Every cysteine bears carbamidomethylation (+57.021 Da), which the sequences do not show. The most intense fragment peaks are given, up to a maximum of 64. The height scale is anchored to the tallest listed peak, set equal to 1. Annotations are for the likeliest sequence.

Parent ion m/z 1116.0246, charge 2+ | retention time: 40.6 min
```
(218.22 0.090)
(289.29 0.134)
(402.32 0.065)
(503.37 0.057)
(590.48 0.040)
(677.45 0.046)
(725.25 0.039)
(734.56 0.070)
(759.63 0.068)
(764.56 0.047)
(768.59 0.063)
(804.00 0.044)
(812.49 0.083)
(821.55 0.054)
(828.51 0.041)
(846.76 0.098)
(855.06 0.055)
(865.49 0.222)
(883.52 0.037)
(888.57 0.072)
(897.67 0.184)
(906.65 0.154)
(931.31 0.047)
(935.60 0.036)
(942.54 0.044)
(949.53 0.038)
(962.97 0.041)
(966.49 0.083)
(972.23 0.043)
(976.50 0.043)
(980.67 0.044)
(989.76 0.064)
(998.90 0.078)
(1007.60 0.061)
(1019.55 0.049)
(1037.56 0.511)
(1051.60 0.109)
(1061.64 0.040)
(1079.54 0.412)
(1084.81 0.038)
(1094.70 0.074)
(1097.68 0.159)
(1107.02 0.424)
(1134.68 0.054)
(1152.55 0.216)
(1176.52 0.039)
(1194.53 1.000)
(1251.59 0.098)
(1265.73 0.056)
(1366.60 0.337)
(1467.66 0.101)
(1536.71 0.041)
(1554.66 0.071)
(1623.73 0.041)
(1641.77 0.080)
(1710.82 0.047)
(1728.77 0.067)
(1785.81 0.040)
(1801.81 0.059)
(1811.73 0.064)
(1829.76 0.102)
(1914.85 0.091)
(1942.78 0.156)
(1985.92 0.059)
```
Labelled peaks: y2 = 218.22, y3 = 289.29, y4 = 402.32, y5 = 503.37, y6 = 590.48, y7 = 677.45, y8 = 764.56, y10 = 980.67, y11 = 1037.56, y12 = 1152.55, y13 = 1265.73, b9 = 966.49, b10 = 1079.54, b11 = 1194.53, b12 = 1251.59, b14 = 1467.66, b15 = 1554.66, b16 = 1641.77, b17 = 1728.77, b18 = 1829.76, b19 = 1942.78, b20 2+ = 1007.60, y11-H2O = 1019.55, y12-H2O = 1134.68, b9-NH3 = 949.53, b10-H2O = 1061.64, b11-H2O = 1176.52, b15-H2O = 1536.71, b16-H2O = 1623.73, b16-H2O 2+ = 812.49, b17-H2O = 1710.82, b18-H2O = 1811.73, b18-H2O 2+ = 906.65, a10 = 1051.60, a18 = 1801.81, a19 = 1914.85, a20 = 1985.92, y9 or b8 = 865.49, y14 or b13 = 1366.60, precursor-H2O 2+ = 1107.02
Proposed peptide: SFNSGSRETLN[Deamidated]GDTSSSTLAAK
Conf.: very high, 99%
Competing matches: -
Error: -0.1 ppm
Backbone bonds with an ion: 11 of 21
From protein: Sorbin and SH3 domain-containing protein 2 isoform X1 (SORBS2, A0ABM5GIG9)
Position in protein: 47-68

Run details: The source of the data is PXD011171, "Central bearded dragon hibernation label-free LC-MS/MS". This sample is of Pogona vitticeps origin. Digestion enzyme: trypsin. The instrument was Orbitrap Fusion Lumos. MS2 resolution: low (0.5 m/z tolerance).